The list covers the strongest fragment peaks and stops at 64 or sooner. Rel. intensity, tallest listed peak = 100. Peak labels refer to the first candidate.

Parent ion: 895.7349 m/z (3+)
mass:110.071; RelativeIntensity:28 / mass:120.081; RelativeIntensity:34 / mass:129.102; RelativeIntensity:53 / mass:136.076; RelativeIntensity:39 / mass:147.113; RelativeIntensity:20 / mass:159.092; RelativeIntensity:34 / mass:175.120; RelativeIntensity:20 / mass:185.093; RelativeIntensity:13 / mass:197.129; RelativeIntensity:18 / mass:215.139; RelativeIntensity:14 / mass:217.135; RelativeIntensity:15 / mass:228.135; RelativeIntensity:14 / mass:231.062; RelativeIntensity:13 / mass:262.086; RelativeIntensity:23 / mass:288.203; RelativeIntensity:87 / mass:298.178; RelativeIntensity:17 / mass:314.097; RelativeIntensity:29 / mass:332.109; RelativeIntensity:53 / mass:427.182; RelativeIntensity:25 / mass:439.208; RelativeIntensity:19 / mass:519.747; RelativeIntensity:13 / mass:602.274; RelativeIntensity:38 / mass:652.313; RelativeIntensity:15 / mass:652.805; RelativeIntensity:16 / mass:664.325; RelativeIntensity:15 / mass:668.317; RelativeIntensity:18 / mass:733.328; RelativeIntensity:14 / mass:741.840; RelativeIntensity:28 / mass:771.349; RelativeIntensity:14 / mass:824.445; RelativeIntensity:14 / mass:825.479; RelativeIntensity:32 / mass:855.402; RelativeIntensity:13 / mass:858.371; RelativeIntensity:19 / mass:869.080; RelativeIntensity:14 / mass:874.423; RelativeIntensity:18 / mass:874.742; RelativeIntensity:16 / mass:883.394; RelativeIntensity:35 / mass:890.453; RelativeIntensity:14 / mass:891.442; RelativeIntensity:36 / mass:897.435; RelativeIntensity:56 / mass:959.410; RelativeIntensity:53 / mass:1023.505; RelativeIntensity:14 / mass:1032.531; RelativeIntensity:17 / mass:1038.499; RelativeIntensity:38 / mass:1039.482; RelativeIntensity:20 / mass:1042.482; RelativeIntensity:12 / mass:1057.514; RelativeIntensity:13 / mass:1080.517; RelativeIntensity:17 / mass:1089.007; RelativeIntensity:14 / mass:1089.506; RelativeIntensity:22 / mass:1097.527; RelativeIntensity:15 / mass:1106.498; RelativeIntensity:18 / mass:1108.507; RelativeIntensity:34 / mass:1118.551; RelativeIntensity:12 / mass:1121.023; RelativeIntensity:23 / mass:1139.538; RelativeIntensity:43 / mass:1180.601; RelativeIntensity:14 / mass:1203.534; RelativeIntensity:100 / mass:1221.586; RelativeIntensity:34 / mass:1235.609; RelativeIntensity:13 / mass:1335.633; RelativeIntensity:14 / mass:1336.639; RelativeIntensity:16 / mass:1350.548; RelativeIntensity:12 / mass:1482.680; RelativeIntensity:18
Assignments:
147.113 → y1 +K
771.349 → y7
858.371 → y8 +S
959.410 → y9 +T
1106.498 → y10 +F
1203.534 → y11 +P
602.274 → y11^2+
1350.548 → y12 +M[Oxidation]
1121.023 → y21^2+
231.062 → b2 +DD
332.109 → b3 +T
883.394 → b8
1108.507 → b11 +PGA
1221.586 → b12 +I
1335.633 → b13 +N
668.317 → b13^2+
1482.680 → b14 +M[Oxidation]
741.840 → b14^2+
129.102 → y1-H2O
1042.482 → y10-CH4SO
1139.538 → y11-CH4SO
1089.007 → y21-CH4SO^2+
314.097 → b3-H2O
427.182 → b4-H2O
733.328 → b14-NH3^2+
855.402 → b16-NH3^2+
1080.517 → a11
197.129 → internal TL-H2O
215.139 → internal TL
228.135 → internal IN
262.086 → internal NM[Oxidation]
439.208 → internal PGHF
110.071 → imm. H
120.081 → imm. F
1089.506 → y21-CH4SO^2+ isotope
1336.639 → b13 isotope
Top hit: DDTLPGHFPGAINM[Oxidation]PFTSFM[Oxidation]DASGK
Confidence in the match: near certain, 99%
Also possible: n/a
Formula: C118H173N29O39S2; Monoisotopic mass: 2684.1887 Da; Share of listed intensity explained: 60%; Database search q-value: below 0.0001; Precursor neutral mass: 2684.183 Da; Residues whose order the peaks leave open: P5-F8, P9-A11, F19-G24

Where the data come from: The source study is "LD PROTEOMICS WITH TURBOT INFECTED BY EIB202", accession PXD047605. Organism of origin: Scophthalmus maximus. Recorded for this sample: material: liver lipid droplets; time: 48 hours post-injection; treatment: PBS injection (control). The peptides result from digestion with trypsin. The instrument was Q Exactive HF, and the fragmentation method was HCD.